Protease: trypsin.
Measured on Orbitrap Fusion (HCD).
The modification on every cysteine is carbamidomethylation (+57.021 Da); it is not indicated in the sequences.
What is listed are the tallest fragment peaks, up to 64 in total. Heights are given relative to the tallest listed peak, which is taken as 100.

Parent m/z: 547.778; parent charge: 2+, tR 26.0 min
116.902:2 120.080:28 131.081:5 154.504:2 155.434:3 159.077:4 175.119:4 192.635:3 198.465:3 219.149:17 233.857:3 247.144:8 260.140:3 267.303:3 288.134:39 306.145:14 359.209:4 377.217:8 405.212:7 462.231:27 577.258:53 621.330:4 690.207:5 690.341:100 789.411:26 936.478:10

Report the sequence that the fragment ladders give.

Precursor neutral mass is 1093.541 Da (m/z 547.778, charge state 2+).

Stepping through the y ions from the C-terminus, beginning from water plus a proton (19.018):
y1 175.119: +156.101 = R
y 462.231: +287.112 = tentatively T + W, order unknown
y 577.258: +115.027 = a gap consistent with D
y 789.411: +212.153 = tentatively L/I + V, order unknown
y 936.478: +147.067 = F
Delta (MH+ - last y): 158.07 = tentatively A + S, or G + T, order unknown

From a start of one proton (1.007), the b ions read from the N-terminal end:
b2 159.077: +158.070 = tentatively A + S, or G + T, order unknown
b3 306.145: +147.068 = F
b4 405.212: +99.067 = V
b 690.341: +285.129 = tentatively E + R, or V + W, order unknown
From the end of the b ladder to the whole peptide (MH+, less water): 386.20 = a stretch that the mass alone does not identify

From b 405.212, y 577.258 and the neutral mass: 113.09 = L/I
From b 690.341, y 462.231 and the neutral mass: 57.02 = G
From b 690.341, y 175.119 and the neutral mass: 230.10 = tentatively E + T, or M + V, order unknown

Together the steps give [gap 158.070]FVL[gap 115.027]G[gap 230.10]R, with each open stretch written as its mass. L stands for leucine or isoleucine, which have the same mass.

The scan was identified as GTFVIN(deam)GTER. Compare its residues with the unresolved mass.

158.070 Da is GT, whose residues add up to 158.069.
115.027 Da is N(deam), whose residues add up to 115.027.
230.10 Da is TE, whose residues add up to 230.090.
The peptide's calculated mass is 1093.540 Da.

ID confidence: 0.99
Identified fragments: y1 +R (175.119), y4 +GTE (462.231), y5 +N(deam) (577.258), y7 +VI (789.411), y8 +F (936.478), b2 +GT (159.077), b3 +F (306.145), b4 +V (405.212), b7 +IN(deam)G (690.341), b3-H2O (288.134), a2 (131.081), a4 (377.217), FV-CO internal (219.149), FV internal (247.144), F immonium (120.080)